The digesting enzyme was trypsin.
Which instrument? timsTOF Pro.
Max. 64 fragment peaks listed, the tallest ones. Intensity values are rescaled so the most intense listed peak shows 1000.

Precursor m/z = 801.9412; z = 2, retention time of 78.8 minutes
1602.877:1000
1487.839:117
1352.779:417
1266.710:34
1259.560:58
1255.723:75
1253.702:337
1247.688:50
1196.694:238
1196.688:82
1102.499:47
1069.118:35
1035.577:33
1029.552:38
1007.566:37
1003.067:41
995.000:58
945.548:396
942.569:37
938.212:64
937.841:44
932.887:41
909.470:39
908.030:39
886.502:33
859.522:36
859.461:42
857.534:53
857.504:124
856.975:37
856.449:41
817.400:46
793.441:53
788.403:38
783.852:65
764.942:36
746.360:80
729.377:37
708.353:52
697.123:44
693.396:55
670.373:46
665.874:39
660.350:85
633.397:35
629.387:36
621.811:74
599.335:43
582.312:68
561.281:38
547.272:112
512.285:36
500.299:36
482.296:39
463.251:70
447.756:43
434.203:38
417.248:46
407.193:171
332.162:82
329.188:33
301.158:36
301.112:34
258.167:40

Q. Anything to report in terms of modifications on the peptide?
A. None to report.

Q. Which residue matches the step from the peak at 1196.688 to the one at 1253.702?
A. That is a gap of 57.014, so it matches glycine (G) (residue mass 57.021).

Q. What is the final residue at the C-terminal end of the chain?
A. Arginine [R].

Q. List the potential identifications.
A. YSVGPEILDLVLER
Posterior probability: 99%
Runners-up: -

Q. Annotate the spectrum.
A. 417.248 y3+ +LER | 629.387 y5+ +LV | 857.504 y7+ +LD | 1196.688 y10+ +PEI | 1253.702 y11+ +G | 1352.779 y12+ +V | 407.193 b4+ | 746.360 b7+ +PEI | 859.461 b8+ +L | 332.162 b3-H2O+ | 793.441 precursor-NH3++ | 1602.877 precursor+

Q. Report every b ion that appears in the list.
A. b4, b7 and b8.

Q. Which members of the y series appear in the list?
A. y3, y5, y7, y10, y11 and y12.

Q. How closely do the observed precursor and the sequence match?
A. Theoretical m/z = 801.9405, thus error = +0.9 ppm.